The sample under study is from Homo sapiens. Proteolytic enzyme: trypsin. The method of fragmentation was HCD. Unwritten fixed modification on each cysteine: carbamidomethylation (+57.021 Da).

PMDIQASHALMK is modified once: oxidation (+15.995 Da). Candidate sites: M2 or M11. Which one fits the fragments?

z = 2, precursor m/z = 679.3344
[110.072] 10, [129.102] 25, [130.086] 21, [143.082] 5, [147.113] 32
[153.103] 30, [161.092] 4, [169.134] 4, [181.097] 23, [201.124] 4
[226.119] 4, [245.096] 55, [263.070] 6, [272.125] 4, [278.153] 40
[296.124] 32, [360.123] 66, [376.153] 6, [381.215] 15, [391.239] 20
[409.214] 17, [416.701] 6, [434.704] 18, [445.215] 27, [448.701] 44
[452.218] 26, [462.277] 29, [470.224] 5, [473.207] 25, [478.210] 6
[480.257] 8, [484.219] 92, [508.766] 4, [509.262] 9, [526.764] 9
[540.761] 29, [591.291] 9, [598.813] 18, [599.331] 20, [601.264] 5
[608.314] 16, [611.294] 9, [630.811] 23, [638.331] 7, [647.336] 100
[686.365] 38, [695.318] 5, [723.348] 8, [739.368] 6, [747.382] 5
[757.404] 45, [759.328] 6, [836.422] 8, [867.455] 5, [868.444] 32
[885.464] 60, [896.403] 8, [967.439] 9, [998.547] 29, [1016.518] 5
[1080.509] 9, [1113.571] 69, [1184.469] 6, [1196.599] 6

Site = M2; peptide = PM(ox)DIQASHALMK. Localization to M2 is in line with b3 at 360.123, b9(2+) at 484.219 and y10 at 1113.571; localization to M11 is not.

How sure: secure, 99%
Ions assigned:
* 110.072 = imm H
* 129.102 = y1-H2O
* 130.086 = y1-NH3
* 147.113 = y1
* 181.097 = b2-CH4SO
* 245.096 = b2
* 263.070 = int. M(ox)D
* 278.153 = y2
* 296.124 = b3-CH4SO
* 360.123 = b3
* 376.153 = int. M(ox)DI
* 391.239 = y3
* 445.215 = a4
* 448.701 = b8(2+)
* 462.277 = y4
* 473.207 = b4
* 484.219 = b9(2+)
* 540.761 = b10(2+)
* 598.813 = y11-CH4SO(2+)
* 599.331 = y5
* 601.264 = b5
* 630.811 = y11(2+)
* 647.336 = precursor-CH4SO(2+)
* 686.365 = y6
* 757.404 = y7
* 759.328 = b7
* 867.455 = y8-H2O
* 868.444 = y8-NH3
* 885.464 = y8
* 896.403 = b8
* 967.439 = b9
* 998.547 = y9
* 1016.518 = b10-CH4SO
* 1080.509 = b10
* 1113.571 = y10